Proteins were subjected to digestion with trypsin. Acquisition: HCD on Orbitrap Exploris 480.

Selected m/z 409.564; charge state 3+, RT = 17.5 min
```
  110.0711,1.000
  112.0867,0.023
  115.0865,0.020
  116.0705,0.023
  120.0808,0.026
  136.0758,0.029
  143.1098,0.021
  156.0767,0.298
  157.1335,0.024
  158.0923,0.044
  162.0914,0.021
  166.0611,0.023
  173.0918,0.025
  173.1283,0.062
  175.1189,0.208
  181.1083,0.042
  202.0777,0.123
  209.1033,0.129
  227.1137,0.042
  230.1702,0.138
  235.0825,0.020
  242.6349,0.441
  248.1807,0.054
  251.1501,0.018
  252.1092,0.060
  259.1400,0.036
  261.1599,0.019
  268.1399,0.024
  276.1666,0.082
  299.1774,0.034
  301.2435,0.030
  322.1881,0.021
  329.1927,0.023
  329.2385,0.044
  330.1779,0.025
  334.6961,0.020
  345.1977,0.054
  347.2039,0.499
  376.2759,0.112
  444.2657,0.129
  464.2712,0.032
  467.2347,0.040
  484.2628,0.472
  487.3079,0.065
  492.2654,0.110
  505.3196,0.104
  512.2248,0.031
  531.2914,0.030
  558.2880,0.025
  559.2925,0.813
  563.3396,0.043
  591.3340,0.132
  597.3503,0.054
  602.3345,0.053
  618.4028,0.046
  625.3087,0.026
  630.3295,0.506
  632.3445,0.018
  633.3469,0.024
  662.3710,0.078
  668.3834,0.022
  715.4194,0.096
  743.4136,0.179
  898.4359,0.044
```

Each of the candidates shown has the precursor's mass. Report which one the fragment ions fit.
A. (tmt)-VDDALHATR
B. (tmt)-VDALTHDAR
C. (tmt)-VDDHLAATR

A
b and y ions matched: 15 for A, 4 for B and 9 for C.

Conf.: probable, 90%
Fragment assignments: 175.1189 (y1); 276.1666 (y2); 347.2039 (y3); 484.2628 (y4); 242.6349 (y4^2); 597.3503 (y5); 299.1774 (y5^2); 668.3834 (y6); 334.6961 (y6^2); 898.4359 (y8); 329.2385 (b1); 444.2657 (b2); 559.2925 (b3); 630.3295 (b4); 743.4136 (b5); 158.0923 (y1-NH3); 259.1400 (y2-NH3); 329.1927 (y3-H2O); 330.1779 (y3-NH3); 467.2347 (y4-NH3); 301.2435 (a1); 602.3345 (a4); 715.4194 (a5); 173.0918 (int AT); 181.1083 (int HA-CO); 209.1033 (int HA); 251.1501 (int LH); 322.1881 (int ALH); 110.0711 (Imm-H); 112.0867 (Imm-R-NH3); 230.1702 (intact tag)